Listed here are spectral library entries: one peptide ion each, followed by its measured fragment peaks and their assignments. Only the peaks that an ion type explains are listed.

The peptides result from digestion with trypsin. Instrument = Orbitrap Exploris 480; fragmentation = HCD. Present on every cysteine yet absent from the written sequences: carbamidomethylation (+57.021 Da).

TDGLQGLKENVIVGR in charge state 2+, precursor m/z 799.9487
BEGIN PEAKS
1367.743 [8] "b(13)"
1268.694 [10] "b(12)"
1212.702 [40] "y(11)"
1195.679 [11] "y(11)-NH3"
1155.596 [12] "b(11)"
1084.646 [92] "y(10)"
1056.530 [11] "b(10)"
1027.625 [18] "y(9)"
942.490 [10] "b(9)"
914.540 [66] "y(8)"
813.452 [8] "b(8)"
791.435 [45] "p-NH3++"
790.939 [33] "p-H2O++"
786.445 [54] "y(7)"
749.416 [10] "y(14)++"
691.907 [100] "y(13)++"
685.348 [14] "b(7)"
683.397 [6] "y(13)-NH3++"
667.339 [8] "b(7)-H2O"
663.392 [9] "y(12)++"
657.404 [22] "y(6)"
606.856 [21] "y(11)++"
598.345 [20] "y(11)-NH3++"
597.849 [14] "y(11)-H2O++"
572.264 [9] "b(6)"
555.241 [5] "b(6)-NH3"
554.260 [5] "b(6)-H2O"
543.357 [5] "y(5)"
542.825 [5] "y(10)++"
515.240 [14] "b(5)"
497.231 [6] "b(5)-H2O"
444.291 [17] "y(4)"
387.186 [18] "b(4)"
359.192 [24] "a(4)"
331.208 [25] "y(3)"
299.172 [8] "int(GLQ)"
274.103 [45] "b(3)"
232.140 [31] "y(2)"
217.081 [9] "b(2)"
175.119 [17] "y(1)"
101.071 [11] "imm(Q)"
END PEAKS
Assignment confidence: 0.99

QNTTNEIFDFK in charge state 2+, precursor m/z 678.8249
BEGIN PEAKS
1228.590 [7] "y(10)"
1114.549 [19] "y(9)"
1045.462 [22] "b(9)-H2O"
1013.492 [100] "y(8)"
912.445 [26] "y(7)"
798.404 [15] "y(6)"
671.261 [15] "b(6)-NH3"
669.817 [29] "p-H2O++"
669.361 [22] "y(5)"
556.275 [28] "y(4)"
409.212 [25] "y(3)"
327.128 [8] "b(3)-NH3"
294.180 [48] "y(2)"
243.108 [12] "b(2)"
226.082 [15] "b(2)-NH3"
147.113 [32] "y(1)"
130.086 [11] "y(1)-NH3"
129.102 [22] "y(1)-H2O"
120.081 [46] "imm(F)"
102.055 [8] "imm(E)"
101.071 [16] "a(1)"
END PEAKS
Assignment confidence: 0.99